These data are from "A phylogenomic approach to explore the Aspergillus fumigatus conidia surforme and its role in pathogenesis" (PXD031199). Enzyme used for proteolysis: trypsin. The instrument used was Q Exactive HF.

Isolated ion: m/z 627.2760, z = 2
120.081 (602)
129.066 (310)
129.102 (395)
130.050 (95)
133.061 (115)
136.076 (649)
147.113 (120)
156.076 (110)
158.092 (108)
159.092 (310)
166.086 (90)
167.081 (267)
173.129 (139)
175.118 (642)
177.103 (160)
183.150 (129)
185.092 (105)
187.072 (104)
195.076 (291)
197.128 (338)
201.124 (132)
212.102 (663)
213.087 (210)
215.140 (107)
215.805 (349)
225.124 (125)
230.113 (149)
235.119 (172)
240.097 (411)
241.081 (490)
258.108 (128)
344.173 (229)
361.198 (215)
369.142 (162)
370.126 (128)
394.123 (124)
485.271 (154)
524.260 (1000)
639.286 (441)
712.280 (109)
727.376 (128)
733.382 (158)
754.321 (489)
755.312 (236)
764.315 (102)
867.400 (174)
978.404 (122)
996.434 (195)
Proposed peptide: QEEIDDYWR
How sure: confident
Modifications: none
Molecular formula: C55H76N14O20
Calculated monoisotopic mass: 1252.5360 Da
Precursor mass error: +1.1 ppm
Explained intensity: 47%
Backbone bonds with an ion: 6 of 8
Observed mass: 1252.537 Da
Ion assignments:
120.081 (602) unassigned
129.066 (310) unassigned
129.102 (395) unassigned
130.050 (95) unassigned
133.061 (115) unassigned
136.076 (649) Imm-Y
147.113 (120) unassigned
156.076 (110) unassigned
158.092 (108) y1-NH3
159.092 (310) Imm-W
166.086 (90) unassigned
167.081 (267) unassigned
173.129 (139) unassigned
175.118 (642) y1
177.103 (160) unassigned
183.150 (129) unassigned
185.092 (105) unassigned
187.072 (104) unassigned
195.076 (291) unassigned
197.128 (338) unassigned
201.124 (132) unassigned
212.102 (663) unassigned
213.087 (210) unassigned
215.140 (107) unassigned
215.805 (349) unassigned
225.124 (125) unassigned
230.113 (149) a2
235.119 (172) unassigned
240.097 (411) b2-H2O
241.081 (490) b2-NH3
258.108 (128) b2
344.173 (229) y2-NH3
361.198 (215) y2
369.142 (162) b3-H2O
370.126 (128) b3-NH3
394.123 (124) int. DDY
485.271 (154) unassigned
524.260 (1000) y3
639.286 (441) y4
712.280 (109) b6-H2O
727.376 (128) unassigned
733.382 (158) unassigned
754.321 (489) unassigned
755.312 (236) unassigned
764.315 (102) unassigned
867.400 (174) y6
978.404 (122) unassigned
996.434 (195) y7